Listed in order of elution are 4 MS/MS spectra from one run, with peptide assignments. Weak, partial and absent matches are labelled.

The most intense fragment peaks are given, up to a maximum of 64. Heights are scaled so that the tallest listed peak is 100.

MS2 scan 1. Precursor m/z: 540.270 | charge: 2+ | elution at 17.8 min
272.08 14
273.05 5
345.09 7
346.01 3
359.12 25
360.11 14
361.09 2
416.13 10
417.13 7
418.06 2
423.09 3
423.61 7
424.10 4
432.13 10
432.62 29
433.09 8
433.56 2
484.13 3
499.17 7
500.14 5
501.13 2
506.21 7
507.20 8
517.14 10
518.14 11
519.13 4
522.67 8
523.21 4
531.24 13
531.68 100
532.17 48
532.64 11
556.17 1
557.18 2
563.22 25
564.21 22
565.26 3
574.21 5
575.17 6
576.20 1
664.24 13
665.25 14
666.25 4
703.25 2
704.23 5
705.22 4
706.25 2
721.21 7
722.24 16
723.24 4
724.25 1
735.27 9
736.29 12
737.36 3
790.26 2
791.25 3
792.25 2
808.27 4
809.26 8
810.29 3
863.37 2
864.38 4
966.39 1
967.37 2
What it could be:
1. ICQATGFSPR - 99%
Bond coverage: 7 of 9
Measured neutral mass: 1078.525 Da
Termini: one end was not made by the enzyme
Labelled peaks:
y(2) +PR 272.08
y(3) +S 359.12
y(4) +F 506.21
y(5) +G 563.22
y(6) +T 664.24
y(7) +A 735.27
y(8) +Q 863.37
y(8)++ 432.62
b(3) +ICQ 345.09
b(4) +A 416.13
b(5) +T 517.14
b(6) +G 574.21
b(7) +F 721.21
b(8) +S 808.27
b(5)-H2O 499.17
b(6)-H2O 556.17
b(6)-NH3 557.18
b(7)-H2O 703.25
b(7)-NH3 704.23
b(8)-H2O 790.26
b(8)-NH3 791.25
precursor-H2O++ 531.68
precursor-NH3++ 532.17
b(8)-NH3 M+1 792.25

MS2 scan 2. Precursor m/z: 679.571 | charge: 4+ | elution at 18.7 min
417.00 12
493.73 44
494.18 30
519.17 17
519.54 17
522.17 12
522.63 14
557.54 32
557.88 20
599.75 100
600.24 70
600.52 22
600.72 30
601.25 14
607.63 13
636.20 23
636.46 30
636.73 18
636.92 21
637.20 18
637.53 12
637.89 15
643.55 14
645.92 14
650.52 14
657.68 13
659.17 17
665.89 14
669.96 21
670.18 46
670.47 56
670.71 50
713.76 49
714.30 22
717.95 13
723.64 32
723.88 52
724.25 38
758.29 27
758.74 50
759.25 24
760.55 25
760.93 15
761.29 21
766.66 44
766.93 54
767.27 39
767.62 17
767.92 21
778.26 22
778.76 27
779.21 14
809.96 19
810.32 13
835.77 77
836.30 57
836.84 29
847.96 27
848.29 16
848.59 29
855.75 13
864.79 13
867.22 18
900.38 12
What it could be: unidentified
Measured neutral mass: 2714.255 Da

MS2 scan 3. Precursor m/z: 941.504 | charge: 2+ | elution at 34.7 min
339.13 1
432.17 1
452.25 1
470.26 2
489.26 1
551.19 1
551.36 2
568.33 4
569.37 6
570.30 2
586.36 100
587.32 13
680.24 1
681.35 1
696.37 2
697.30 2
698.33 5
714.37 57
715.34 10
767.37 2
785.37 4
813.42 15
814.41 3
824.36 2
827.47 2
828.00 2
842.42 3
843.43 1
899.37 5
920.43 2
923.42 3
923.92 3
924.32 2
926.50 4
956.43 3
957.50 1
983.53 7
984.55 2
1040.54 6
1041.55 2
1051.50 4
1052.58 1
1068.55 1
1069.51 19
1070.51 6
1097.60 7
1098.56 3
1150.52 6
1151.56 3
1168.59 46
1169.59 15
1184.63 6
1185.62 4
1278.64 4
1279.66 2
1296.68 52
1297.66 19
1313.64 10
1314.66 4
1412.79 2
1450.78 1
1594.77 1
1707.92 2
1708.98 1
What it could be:
1. DIKLENLMLDKDGHIK - 40%
2. MAVGNINLEPENILLEL - 20%
3. MAVGNINELPENILLEL - 5%
Measured neutral mass: 1880.993 Da
Labelled peaks (first sequence):
y(5) 569.37
y(6) +K 697.30
y(10) 1169.59
y(12) +EN 1412.79
y(14)++ +KL 827.47
b(4) 470.26
b(9) 1070.51
b(10) +D 1185.62
b(11) +K 1313.64
b(3)-H2O 339.13
b(4)-H2O 452.25
b(6)-NH3 696.37
b(10)-NH3 1168.59
b(11)-NH3 1296.68
a(15) 1707.92
y(5) M+1 570.30
b(11)-NH3 M+1 1297.66
b(11) M+1 1314.66

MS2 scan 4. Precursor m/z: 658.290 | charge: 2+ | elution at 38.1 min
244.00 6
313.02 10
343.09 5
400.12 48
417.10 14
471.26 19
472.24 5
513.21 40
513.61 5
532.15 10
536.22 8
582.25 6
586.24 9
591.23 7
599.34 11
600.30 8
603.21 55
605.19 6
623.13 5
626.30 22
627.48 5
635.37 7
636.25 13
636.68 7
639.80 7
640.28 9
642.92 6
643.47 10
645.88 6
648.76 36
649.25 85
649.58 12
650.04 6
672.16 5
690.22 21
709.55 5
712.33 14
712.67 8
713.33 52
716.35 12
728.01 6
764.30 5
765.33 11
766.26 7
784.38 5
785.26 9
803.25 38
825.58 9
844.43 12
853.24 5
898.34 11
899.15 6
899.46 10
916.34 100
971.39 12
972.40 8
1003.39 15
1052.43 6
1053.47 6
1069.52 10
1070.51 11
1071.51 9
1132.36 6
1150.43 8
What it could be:
1. ALKSAEEM(ox)YEE - 90%
Bond coverage: 4 of 10
Measured neutral mass: 1314.565 Da
Termini: one end was not made by the enzyme
Labelled peaks:
y(5) 716.35
y(7) +AE 916.34
y(8) +S 1003.39
b(4) 400.12
b(5) +A 471.26
b(6) +E 600.30
y(7)-H2O 898.34
b(6)-H2O 582.25
b(7)-NH3 712.33
b(10)-H2O 1150.43
precursor-H2O++ 649.25
b(5) M+1 472.24
y(7)-H2O M+1 899.15

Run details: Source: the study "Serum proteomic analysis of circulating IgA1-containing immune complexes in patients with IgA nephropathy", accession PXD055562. The biological material was derived from Homo sapiens. The peptides result from digestion with trypsin. Instrument used: LTQ Orbitrap Velos. Fragmentation used: CID. Fragment tolerance: 0.5 m/z.